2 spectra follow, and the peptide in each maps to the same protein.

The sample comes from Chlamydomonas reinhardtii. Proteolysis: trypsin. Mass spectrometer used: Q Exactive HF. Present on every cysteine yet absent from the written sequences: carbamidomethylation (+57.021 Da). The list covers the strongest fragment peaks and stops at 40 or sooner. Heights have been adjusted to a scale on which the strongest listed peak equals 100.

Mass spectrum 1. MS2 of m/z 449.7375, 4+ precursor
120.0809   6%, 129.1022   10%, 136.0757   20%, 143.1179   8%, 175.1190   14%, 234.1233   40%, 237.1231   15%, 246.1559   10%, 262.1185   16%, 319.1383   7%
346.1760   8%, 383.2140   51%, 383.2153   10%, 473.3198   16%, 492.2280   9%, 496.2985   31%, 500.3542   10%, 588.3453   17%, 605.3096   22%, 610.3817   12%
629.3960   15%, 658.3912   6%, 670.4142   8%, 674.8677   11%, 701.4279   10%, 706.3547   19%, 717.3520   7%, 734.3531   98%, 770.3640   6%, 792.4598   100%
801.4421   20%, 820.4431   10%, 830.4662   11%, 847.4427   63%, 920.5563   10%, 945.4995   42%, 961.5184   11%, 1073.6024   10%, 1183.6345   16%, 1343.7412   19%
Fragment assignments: 175.1190 = y1+, 473.3198 = y4+, 588.3453 = y5+, 701.4279 = y6+, 830.4662 = y7+, 945.4995 = y8+, 1073.6024 = y9+, 674.8677 = y11++, 1183.6345 = y10-H2O+, 120.0809 = immonium F, 136.0757 = immonium Y
Assignment: YGINFQKDELDGLKR (99%)
Probable second peptide in the scan: TYYKYELLVR, 3+, precursor 449.91. Ions: 500.3542 = y4+, 629.3960 = y5+, 792.4598 = y6+, 920.5563 = y7+

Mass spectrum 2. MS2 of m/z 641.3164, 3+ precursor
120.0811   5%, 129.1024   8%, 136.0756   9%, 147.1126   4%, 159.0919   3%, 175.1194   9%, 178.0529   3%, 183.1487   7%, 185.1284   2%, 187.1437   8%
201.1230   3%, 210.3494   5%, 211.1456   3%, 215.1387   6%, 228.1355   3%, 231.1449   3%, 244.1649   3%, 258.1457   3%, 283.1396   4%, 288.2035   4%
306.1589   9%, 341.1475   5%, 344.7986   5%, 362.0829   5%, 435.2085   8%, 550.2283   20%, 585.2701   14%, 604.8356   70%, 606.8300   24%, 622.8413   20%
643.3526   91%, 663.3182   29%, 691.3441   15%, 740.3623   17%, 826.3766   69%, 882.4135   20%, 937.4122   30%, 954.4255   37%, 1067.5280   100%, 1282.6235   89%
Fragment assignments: 175.1194 = y1+, 306.1589 = y2+, 435.2085 = y3+, 550.2283 = y4+, 663.3182 = y5+, 826.3766 = y6+, 954.4255 = y7+, 1067.5280 = y8+, 937.4122 = y7-NH3+, 183.1487 = internal PL-CO, 211.1456 = internal PL, 228.1355 = internal LN, 258.1457 = internal EK, 136.0756 = immonium Y
Assignment: SGPLNEEKIQYLDEMR (99%)

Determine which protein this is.
Uncharacterized protein (CHLRE_10g452450v5, A0A2K3DB95).

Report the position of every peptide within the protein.
YGINFQKDELDGLKR (170-184), SGPLNEEKIQYLDEMR (815-830).

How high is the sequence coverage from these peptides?
Coverage: 31 of 1046 residues, 3%.